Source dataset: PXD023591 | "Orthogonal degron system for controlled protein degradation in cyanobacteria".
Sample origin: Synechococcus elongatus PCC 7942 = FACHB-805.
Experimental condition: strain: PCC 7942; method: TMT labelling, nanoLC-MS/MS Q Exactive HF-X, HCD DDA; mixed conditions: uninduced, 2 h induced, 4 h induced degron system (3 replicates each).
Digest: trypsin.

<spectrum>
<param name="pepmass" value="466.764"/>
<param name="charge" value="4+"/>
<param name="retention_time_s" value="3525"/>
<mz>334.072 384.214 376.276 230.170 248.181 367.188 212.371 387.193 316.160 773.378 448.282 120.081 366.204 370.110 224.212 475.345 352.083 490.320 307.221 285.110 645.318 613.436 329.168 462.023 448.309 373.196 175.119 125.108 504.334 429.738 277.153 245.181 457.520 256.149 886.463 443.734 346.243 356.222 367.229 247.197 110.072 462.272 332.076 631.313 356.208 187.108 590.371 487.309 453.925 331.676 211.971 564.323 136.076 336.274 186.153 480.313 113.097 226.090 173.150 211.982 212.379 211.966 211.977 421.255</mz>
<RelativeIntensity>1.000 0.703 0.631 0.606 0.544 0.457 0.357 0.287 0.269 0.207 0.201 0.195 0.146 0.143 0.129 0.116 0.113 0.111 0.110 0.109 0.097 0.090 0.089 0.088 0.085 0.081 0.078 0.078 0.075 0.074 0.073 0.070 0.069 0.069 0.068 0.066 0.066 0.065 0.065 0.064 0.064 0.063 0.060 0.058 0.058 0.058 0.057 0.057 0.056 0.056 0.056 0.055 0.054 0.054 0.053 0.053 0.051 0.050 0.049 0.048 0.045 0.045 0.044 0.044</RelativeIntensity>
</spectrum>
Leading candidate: [+229.1629]-HYDQILFGADVK[+229.1629] (confidence 99%)
Elemental formula: C81[13C]8H136N18[15N]2O23
Cleavages seen: 7 of 11
Precursor neutral mass: 1863.027 Da
Annotated peaks:
m/z 376.28: y1
m/z 230.17: intact tag
m/z 387.19: b4²⁺
m/z 773.38: b4
m/z 120.08: immonium F
m/z 475.35: y2
m/z 645.32: b3
m/z 886.46: b5
m/z 443.73: b5²⁺
m/z 367.23: b1
m/z 110.07: immonium H
m/z 590.37: y3
m/z 136.08: immonium Y